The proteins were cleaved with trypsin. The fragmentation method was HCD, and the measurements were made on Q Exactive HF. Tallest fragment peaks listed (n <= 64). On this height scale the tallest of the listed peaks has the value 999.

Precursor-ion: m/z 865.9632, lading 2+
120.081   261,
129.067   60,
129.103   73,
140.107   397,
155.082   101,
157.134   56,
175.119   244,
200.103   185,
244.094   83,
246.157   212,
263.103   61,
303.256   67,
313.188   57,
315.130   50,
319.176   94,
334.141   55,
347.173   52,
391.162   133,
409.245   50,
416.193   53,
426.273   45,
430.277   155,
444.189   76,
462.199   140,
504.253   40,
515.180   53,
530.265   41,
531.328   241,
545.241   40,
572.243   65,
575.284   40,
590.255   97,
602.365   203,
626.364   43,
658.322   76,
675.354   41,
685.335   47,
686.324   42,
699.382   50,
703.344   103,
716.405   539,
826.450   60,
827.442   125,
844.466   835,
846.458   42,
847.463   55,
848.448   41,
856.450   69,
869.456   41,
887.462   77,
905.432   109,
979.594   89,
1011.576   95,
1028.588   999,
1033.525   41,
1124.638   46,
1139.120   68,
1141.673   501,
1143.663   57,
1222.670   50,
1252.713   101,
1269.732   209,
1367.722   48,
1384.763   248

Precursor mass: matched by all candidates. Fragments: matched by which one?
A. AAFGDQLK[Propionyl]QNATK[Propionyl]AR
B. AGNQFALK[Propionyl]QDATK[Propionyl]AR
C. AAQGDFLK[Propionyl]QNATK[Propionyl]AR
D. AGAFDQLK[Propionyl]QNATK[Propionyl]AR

D, peptide AGAFDQLK[Propionyl]QNATK[Propionyl]AR.

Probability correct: 0.90
Ions assigned:
175.119 → y1
246.157 → y2
430.277 → y3
531.328 → y4
602.365 → y5
716.405 → y6
844.466 → y7
1028.588 → y8
1141.673 → y9
1269.732 → y10
1384.763 → y11
129.067 → b2
200.103 → b3
347.173 → b4
462.199 → b5
590.255 → b6
703.344 → b7
887.462 → b8
699.382 → y6-NH3
826.450 → y7-H2O
827.442 → y7-NH3
1124.638 → y9-NH3
1252.713 → y10-NH3
626.364 → y10-H2O^2+
1367.722 → y11-NH3
444.189 → b5-H2O
572.243 → b6-H2O
685.335 → b7-H2O
686.324 → b7-NH3
869.456 → b8-H2O
319.176 → a4
244.094 → int. DQ
263.103 → int. FD
313.188 → int. K[Propionyl]Q
334.141 → int. AFD
391.162 → int. FDQ
426.273 → int. QLK[Propionyl]
120.081 → immonium F